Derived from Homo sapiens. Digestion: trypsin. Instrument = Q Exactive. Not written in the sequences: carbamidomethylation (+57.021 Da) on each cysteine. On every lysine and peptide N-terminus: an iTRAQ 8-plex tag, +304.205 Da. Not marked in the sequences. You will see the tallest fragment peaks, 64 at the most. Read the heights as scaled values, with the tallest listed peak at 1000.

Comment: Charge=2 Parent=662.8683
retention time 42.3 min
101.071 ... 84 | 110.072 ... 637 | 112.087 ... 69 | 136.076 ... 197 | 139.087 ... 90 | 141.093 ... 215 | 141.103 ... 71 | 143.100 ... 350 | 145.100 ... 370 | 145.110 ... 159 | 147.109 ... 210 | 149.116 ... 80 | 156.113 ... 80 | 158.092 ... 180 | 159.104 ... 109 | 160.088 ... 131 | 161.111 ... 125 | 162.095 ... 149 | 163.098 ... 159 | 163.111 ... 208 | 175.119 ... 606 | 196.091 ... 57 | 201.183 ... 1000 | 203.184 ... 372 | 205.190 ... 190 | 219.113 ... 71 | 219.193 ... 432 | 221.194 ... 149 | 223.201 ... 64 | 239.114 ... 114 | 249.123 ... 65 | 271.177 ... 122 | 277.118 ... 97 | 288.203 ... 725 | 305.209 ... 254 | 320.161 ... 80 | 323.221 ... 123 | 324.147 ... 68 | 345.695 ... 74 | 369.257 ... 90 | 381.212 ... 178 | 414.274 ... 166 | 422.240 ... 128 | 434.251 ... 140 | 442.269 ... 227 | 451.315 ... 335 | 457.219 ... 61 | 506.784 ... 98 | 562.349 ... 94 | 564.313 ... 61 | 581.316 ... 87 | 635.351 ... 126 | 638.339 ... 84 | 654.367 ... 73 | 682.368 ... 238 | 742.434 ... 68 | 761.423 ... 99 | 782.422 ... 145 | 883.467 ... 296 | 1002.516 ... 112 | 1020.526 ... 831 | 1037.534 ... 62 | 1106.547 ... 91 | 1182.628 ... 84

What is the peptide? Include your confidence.
HTFAFELR, almost certain, 99%

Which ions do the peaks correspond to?
- y1, 175.119
- y2, 288.203
- y4, 564.313
- y5, 635.351
- y6, 782.422
- y7, 883.467
- b1, 442.269
- b4, 761.423
- b4^2, 381.212
- b6, 1037.534
- y1-NH3, 158.092
- y2-NH3, 271.177
- a1, 414.274
- int TFA, 320.161
- immonium H, 110.072
- immonium R-NH3, 112.087

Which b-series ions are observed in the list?
b1, b4 and b6.

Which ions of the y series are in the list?
y1, y2, y4, y5, y6 and y7.